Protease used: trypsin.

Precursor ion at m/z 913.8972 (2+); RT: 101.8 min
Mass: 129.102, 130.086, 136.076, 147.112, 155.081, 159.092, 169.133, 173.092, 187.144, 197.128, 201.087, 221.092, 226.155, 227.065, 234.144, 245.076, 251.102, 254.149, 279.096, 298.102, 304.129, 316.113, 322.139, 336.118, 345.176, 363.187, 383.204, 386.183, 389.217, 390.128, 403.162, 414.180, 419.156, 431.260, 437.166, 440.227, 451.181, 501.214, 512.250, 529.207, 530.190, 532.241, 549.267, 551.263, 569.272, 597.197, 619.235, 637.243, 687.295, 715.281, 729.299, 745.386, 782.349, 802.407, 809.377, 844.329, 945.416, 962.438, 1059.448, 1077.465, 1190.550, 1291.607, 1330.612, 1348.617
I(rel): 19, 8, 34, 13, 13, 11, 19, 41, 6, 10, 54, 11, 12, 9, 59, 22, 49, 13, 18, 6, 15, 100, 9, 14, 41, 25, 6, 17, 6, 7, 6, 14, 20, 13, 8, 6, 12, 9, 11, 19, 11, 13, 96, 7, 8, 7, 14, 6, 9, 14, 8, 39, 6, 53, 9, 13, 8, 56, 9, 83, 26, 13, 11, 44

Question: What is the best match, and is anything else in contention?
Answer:
1. AEDYGTIDC[Carbamidomethyl]GPVWESK	almost certain, 99%

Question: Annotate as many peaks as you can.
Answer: {"y1-H2O+": 129.102, "y1-NH3+": 130.086, "Imm-Y": 136.076, "y1+": 147.112, "internal GP": 155.081, "Imm-W": 159.092, "internal PV-CO": 169.133, "a2+": 173.092, "internal PV": 197.128, "b2+": 201.087, "internal YG": 221.092, "internal ED-H2O": 227.065, "y2+": 234.144, "internal ED": 245.076, "internal DY-CO": 251.102, "internal GPV": 254.149, "internal DY": 279.096, "b3-H2O+": 298.102, "internal YGT-H2O": 304.129, "b3+": 316.113, "internal YGT": 322.139, "internal DYG": 336.118, "y3-H2O+": 345.176, "y3+": 363.187, "internal PVW": 383.204, "internal WES": 403.162, "internal C[Carbamidomethyl]GPV": 414.180, "internal DYGT": 437.166, "internal GPVW": 440.227, "internal PVWE": 512.250, "y4-NH3+": 532.241, "y4+": 549.267, "b6-H2O+": 619.235, "b6+": 637.243, "y6+": 745.386, "y7+": 802.407, "y8-NH3+": 945.416, "y8+": 962.438, "y9-H2O+": 1059.448, "y9+": 1077.465, "y10+": 1190.550, "y11+": 1291.607, "y12-H2O+": 1330.612, "y12+": 1348.617}